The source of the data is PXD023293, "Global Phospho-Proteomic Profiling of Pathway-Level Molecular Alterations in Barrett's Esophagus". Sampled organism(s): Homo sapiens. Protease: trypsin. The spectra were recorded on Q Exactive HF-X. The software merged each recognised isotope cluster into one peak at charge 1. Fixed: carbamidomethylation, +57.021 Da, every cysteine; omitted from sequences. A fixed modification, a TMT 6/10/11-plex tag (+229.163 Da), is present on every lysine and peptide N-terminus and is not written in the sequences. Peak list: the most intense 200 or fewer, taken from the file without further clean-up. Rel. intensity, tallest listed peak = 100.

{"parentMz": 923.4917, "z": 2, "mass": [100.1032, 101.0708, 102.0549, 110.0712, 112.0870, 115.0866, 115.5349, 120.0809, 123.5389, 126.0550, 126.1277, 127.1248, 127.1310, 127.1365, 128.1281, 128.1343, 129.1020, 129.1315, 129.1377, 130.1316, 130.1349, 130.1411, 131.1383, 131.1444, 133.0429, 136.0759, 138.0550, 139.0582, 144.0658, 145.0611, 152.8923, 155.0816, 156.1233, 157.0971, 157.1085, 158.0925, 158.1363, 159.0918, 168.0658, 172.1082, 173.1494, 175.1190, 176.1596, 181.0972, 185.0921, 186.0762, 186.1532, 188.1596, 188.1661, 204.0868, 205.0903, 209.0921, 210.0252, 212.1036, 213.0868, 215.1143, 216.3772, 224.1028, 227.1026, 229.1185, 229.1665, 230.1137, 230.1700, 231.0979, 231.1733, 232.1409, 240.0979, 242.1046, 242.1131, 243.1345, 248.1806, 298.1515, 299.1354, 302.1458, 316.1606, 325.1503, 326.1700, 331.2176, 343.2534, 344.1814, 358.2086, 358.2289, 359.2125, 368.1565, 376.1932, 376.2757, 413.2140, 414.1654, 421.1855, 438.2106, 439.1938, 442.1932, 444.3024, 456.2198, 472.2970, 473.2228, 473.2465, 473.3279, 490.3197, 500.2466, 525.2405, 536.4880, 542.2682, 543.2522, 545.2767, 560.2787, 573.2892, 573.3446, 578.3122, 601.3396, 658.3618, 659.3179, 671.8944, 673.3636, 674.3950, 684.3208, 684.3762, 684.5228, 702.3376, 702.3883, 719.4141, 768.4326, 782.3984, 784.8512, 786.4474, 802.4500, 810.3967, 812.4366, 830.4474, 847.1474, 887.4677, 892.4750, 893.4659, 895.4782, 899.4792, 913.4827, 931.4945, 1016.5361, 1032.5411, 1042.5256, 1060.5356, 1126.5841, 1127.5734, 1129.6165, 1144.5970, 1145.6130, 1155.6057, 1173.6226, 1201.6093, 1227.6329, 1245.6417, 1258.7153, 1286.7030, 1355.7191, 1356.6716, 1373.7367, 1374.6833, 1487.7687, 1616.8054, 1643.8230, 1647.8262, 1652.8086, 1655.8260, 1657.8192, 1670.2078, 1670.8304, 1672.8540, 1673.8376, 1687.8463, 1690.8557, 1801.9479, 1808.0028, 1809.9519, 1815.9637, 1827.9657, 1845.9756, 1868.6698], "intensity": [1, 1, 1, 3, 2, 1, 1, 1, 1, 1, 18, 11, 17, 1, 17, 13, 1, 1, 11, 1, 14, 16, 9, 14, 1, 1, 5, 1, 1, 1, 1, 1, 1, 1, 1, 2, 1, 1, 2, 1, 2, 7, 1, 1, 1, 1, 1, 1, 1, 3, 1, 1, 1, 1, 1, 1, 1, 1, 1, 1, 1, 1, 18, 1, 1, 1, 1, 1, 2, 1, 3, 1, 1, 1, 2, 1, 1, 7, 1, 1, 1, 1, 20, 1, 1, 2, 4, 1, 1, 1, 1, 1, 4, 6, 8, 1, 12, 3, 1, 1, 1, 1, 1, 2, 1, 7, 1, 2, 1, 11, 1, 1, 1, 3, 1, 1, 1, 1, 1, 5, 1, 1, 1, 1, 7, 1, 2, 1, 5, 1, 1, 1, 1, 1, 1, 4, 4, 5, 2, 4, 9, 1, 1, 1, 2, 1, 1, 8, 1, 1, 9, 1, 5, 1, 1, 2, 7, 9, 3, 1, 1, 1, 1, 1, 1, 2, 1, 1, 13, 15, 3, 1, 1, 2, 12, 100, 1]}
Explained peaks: 101.0708 -> Imm-Q, 102.0549 -> Imm-E, 112.0870 -> Imm-R-NH3, 126.1277 -> reporter ion, 127.1248 -> reporter ion, 127.1310 -> reporter ion, 127.1365 -> reporter ion, 128.1281 -> reporter ion, 128.1343 -> reporter ion, 129.1315 -> reporter ion, 129.1377 -> reporter ion, 130.1316 -> reporter ion, 130.1349 -> reporter ion, 130.1411 -> reporter ion, 131.1383 -> reporter ion, 131.1444 -> reporter ion, 145.0611 -> int. GS, 155.0816 -> int. PG, 157.0971 -> int. SP-CO, 157.1085 -> y(1)-H2O+, 158.0925 -> y(1)-NH3+, 175.1190 -> y(1)+, 185.0921 -> int. SP, 212.1036 -> int. TQ-H2O, 213.0868 -> int. ET-H2O, 215.1143 -> y(2)-NH3+, 224.1028 -> int. SPG-H2O, 230.1137 -> int. TQ, 230.1700 -> intact tag, 231.0979 -> int. ET, 231.1733 -> intact tag isotope, 232.1409 -> y(2)+, 242.1131 -> int. SPG, 243.1345 -> int. IE, 299.1354 -> int. PGSG, 302.1458 -> y(3)-NH3+, 326.1700 -> int. IET-H2O, 331.2176 -> a(1)+, 344.1814 -> int. IET, 359.2125 -> b(1)+, 376.1932 -> y(4)+, 444.3024 -> a(2)+, 456.2198 -> y(5)-NH3+, 472.2970 -> b(2)+, 473.2465 -> y(5)+, 542.2682 -> y(6)-H2O+, 543.2522 -> y(6)-NH3+, 560.2787 -> y(6)+, 573.3446 -> a(3)+, 601.3396 -> b(3)+, 673.3636 -> y(7)+, 674.3950 -> a(4)+, 684.3762 -> b(4)-H2O+, 702.3883 -> b(4)+, 768.4326 -> y(8)-H2O+, 786.4474 -> y(8)+, 802.4500 -> a(5)+, 812.4366 -> b(5)-H2O+, 830.4474 -> b(5)+, 913.4827 -> b(6)-H2O+, 931.4945 -> b(6)+, 1016.5361 -> y(10)+, 1032.5411 -> a(7)+, 1042.5256 -> b(7)-H2O+, 1060.5356 -> b(7)+, 1126.5841 -> y(11)-H2O+, 1127.5734 -> y(11)-NH3+, 1144.5970 -> y(11)+, 1155.6057 -> b(8)-H2O+, 1173.6226 -> b(8)+, 1227.6329 -> y(12)-H2O+, 1245.6417 -> y(12)+, 1258.7153 -> a(9)+, 1286.7030 -> b(9)+, 1355.7191 -> b(10)-H2O+, 1356.6716 -> y(13)-H2O+, 1373.7367 -> b(10)+, 1374.6833 -> y(13)+, 1487.7687 -> y(14)+, 1845.9756 -> precursor+
Possible sequences:
- EIETQTELLSPGSGR	99%
Mass error: +0.3 ppm
Protein match: Nectin-4 (NECTIN4, Q96NY8)
Taxon: Homo sapiens
Neutral mass: 1844.969 Da